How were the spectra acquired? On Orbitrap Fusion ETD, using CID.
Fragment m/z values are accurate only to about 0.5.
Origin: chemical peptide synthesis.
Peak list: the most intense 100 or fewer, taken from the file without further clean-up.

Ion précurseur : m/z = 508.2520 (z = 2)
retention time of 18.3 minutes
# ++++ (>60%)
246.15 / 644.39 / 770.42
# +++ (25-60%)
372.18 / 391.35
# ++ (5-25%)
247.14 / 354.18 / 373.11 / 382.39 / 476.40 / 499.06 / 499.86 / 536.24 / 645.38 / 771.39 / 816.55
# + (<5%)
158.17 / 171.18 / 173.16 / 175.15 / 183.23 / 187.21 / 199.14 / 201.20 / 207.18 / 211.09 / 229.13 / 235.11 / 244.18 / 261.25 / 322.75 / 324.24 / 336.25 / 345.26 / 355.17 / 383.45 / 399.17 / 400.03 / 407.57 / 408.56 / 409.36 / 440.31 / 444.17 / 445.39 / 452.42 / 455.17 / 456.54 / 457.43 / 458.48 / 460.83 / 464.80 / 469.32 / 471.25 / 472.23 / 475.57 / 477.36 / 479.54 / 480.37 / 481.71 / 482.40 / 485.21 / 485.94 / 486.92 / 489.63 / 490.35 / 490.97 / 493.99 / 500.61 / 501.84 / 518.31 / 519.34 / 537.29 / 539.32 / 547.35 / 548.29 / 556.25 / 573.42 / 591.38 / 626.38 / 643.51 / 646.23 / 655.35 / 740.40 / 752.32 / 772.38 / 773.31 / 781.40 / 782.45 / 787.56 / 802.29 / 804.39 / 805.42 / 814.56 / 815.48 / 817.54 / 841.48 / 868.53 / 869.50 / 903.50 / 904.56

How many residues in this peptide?
A total of 9 residues.

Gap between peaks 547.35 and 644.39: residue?
With a residue mass of 97.05, proline (P) matches the gap of 97.04.

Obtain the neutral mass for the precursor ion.
1014.489 Da, from (m/z − 1.00728) × 2.

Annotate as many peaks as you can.
  175.15 y1
  229.13 y2-NH3
  235.11 b2
  246.15 y2
  322.75 y6++
  354.18 b3-H2O
  372.18 b3
  373.11 b3 isotope
  382.39 y7-H2O++
  391.35 y7++
  499.06 p-H2O++
  547.35 y5
  548.29 y5 isotope
  644.39 y6
  645.38 y6 isotope
  770.42 b7
  771.39 b7 isotope
  781.40 y7
  782.45 y7 isotope

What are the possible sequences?
SFHPSVDAR (secure, 99%)